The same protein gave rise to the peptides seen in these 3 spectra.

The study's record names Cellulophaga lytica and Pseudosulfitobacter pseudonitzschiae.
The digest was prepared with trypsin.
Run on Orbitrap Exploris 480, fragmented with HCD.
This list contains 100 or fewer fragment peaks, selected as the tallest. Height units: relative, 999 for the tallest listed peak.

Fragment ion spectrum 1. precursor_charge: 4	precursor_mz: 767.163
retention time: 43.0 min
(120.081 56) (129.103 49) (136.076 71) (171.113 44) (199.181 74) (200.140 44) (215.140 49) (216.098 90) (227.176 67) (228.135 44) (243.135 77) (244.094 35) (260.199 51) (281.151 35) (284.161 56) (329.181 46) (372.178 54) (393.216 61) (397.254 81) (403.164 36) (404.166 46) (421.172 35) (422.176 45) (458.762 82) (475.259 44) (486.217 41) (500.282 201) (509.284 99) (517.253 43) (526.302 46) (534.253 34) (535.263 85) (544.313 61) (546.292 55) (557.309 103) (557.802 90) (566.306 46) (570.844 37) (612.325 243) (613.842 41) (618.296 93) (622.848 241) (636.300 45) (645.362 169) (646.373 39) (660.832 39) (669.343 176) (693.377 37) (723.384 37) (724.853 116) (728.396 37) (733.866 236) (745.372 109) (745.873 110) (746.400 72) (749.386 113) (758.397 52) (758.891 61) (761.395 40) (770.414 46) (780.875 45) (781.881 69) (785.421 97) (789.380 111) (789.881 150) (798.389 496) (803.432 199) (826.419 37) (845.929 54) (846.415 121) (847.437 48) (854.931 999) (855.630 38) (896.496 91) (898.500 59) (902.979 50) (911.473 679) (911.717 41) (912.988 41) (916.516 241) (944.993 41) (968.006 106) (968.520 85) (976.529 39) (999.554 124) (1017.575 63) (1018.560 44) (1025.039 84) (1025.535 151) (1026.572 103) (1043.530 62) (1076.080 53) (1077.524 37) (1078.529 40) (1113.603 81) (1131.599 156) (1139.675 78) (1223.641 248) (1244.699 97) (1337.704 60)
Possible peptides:
  TPLYAVTGLTNLLLEENPTENQKEHLK | fairly high, 90%
  PTLYAVTGLTNLLLEENPTENQKEHLK | very low, 10%
The peaks leave doubt about the order of one residue pair.
Fragment assignments under the best match:
129.103: y1-H2O
136.076: imm Y
171.113: a2
199.181: internal-LL-CO
200.140: internal-NL-CO
215.140: internal-LT
216.098: internal-TN
227.176: internal-LL
228.135: internal-NL
243.135: internal-LE
244.094: internal-EN
260.199: y2
329.181: internal-LTN
372.178: internal-LEE
397.254: y3
475.259: b4
486.217: internal-LEEN
526.302: y4
544.313: internal-PLYAV
546.292: b5
612.325: y10^2
645.362: b6
660.832: y11-NH3^2
669.343: y11^2
724.853: y12-H2O^2
728.396: b7-H2O
733.866: y12^2
746.400: b7
785.421: b8-H2O
789.380: y13-H2O^2
789.881: y13-NH3^2
798.389: y13^2
803.432: b8
845.929: y14-H2O^2
846.415: y14-NH3^2
854.931: y14^2
896.496: y7
898.500: b9-H2O
911.473: y15^2
916.516: b9
968.006: y16^2
999.554: b10-H2O
1017.575: b10
1025.039: y17^2
1025.535: y8
1113.603: b11-H2O
1131.599: b11
1223.641: y10
1244.699: b12
1337.704: y11

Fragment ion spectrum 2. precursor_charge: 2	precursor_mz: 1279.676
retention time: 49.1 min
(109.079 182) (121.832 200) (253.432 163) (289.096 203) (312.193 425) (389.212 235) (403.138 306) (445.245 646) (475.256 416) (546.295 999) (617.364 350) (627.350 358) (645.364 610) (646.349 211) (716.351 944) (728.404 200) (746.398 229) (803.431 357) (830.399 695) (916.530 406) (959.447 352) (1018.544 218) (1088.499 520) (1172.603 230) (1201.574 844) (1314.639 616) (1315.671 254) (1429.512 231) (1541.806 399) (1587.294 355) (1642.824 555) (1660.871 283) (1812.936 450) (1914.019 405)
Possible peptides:
  TPLYAVTGLTNLLLEENPTENQK | high, 99%
Fragment assignments:
312.193: b3
389.212: y3
445.245: internal-PLYA
475.256: b4
546.295: b5
617.364: a6
627.350: b6-H2O
645.364: b6
716.351: y6
728.404: b7-H2O
746.398: b7
803.431: b8
830.399: y7
916.530: b9
959.447: y8
1088.499: y9
1201.574: y10
1314.639: y11
1541.806: y13
1642.824: y14
1812.936: y16
1914.019: y17

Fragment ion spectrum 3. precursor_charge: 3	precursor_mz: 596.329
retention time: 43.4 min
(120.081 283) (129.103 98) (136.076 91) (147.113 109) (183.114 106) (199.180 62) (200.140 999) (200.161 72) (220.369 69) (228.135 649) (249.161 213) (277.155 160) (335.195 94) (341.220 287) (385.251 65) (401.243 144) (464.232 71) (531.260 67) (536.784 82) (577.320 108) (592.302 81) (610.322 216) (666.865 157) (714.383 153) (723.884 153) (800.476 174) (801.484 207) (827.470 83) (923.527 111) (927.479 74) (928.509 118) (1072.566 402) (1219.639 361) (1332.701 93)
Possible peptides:
  NLLNLFGSTIHLESTK | high, 99%
Fragment assignments:
120.081: imm F
129.103: y1-H2O
147.113: y1
200.140: a2
228.135: b2
335.195: y3
341.220: b3
464.232: y4
536.784: y10^2
577.320: y5
610.322: y11^2
666.865: y12^2
714.383: y6
723.884: y13^2
827.470: y7
928.509: y8
1072.566: y10
1219.639: y11
1332.701: y12

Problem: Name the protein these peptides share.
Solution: histidine kinase (Celly_0590, F0RAN2, Cellulophaga lytica).

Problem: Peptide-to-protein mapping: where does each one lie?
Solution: TPLYAVTGLTNLLLEENPTENQK (378-400), TPLYAVTGLTNLLLEENPTENQKEHLK (378-404), NLLNLFGSTIHLESTK (563-578).

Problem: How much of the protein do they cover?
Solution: The peptides cover 43 of the 735 residues, i.e. 6%.